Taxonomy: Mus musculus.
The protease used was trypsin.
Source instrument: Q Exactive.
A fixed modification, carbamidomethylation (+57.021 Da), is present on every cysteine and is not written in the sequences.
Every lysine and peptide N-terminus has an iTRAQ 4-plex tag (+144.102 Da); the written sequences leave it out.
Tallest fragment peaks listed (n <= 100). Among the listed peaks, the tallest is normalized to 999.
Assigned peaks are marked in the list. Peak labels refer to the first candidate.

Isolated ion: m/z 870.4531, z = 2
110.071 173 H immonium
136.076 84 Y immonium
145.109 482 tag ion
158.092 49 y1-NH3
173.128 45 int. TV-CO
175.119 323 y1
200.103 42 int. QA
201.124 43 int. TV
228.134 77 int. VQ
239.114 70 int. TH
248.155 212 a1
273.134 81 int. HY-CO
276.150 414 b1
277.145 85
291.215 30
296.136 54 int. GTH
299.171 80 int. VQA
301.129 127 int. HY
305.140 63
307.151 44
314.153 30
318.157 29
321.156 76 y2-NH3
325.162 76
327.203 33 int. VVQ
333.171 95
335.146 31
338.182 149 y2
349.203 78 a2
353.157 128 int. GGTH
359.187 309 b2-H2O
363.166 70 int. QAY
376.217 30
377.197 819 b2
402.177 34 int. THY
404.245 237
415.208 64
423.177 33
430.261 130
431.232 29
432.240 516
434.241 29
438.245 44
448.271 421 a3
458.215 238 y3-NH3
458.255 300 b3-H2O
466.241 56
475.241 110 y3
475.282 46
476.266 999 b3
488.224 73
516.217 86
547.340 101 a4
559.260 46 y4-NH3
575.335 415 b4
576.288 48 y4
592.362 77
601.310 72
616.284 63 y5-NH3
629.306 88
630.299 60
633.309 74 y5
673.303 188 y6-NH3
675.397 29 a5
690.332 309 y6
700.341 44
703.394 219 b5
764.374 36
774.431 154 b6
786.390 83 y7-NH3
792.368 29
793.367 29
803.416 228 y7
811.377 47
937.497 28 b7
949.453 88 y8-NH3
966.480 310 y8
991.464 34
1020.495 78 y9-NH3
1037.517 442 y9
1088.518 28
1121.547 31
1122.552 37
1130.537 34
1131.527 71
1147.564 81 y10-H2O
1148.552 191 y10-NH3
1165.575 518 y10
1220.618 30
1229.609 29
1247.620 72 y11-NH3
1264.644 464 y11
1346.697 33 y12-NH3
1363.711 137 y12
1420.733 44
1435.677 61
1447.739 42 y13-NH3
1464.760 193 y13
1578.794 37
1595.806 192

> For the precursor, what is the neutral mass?
Subtract 1.00728 from the m/z and multiply the result by 2: 1738.892 Da.

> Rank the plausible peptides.
MTVVQAYIGGTHYR (confidence 99%)

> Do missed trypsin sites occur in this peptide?
The peptide contains none.

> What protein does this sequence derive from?
Plasma membrane calcium-transporting ATPase 4 (Atp2b4, Q6Q477), residues 476 to 489.